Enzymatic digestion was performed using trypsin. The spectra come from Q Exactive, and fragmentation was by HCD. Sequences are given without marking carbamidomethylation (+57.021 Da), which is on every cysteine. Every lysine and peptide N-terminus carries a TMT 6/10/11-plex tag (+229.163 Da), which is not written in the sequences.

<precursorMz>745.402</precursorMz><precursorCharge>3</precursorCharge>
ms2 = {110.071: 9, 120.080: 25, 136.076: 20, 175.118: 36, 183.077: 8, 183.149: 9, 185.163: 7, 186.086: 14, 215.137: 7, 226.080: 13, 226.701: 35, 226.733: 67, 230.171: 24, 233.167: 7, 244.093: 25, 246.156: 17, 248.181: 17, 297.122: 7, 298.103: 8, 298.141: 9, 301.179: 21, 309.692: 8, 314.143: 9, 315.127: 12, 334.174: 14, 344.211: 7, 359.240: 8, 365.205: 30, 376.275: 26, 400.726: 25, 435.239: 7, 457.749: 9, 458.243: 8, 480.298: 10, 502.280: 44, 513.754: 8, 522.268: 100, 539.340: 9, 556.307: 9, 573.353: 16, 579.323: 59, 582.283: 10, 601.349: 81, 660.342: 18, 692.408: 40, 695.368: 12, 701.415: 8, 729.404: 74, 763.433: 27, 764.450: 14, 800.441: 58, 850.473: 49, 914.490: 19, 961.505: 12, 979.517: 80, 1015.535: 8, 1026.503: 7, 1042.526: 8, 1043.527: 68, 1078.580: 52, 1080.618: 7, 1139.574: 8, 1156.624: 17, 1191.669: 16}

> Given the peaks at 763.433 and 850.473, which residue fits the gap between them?
Here the gap is 87.040, a match for serine (S) with its residue mass of 87.032.

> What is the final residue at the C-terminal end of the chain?
R, that is, arginine.

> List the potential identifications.
  NTGVQANELVESALGYIAR: near certain, 99%

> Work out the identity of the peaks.
136.076 imm. Y; 175.118 y1; 186.086 int(AN); 226.080 int(NE-H2O); 230.171 whole tag; 244.093 int(NE); 246.156 y2; 297.122 int(ANE-H2O); 314.143 int(QAN); 315.127 int(ANE); 334.174 int(LGY); 344.211 b1; 359.240 y3; 502.280 b3; 573.353 a4; 579.323 y5; 601.349 b4; 692.408 y6; 701.415 a5; 729.404 b5; 763.433 y7; 764.450 y7 isotope; 800.441 b6; 850.473 y8; 914.490 b7; 961.505 y9-H2O; 979.517 y9; 1015.535 a8; 1026.503 b8-NH3; 1043.527 b8; 1078.580 y10; 1139.574 b9-NH3; 1156.624 b9; 1191.669 y11

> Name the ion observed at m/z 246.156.
At m/z 246.156: y2, corresponding to the last 2 residues (AR), charge 1+.

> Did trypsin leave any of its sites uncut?
Zero.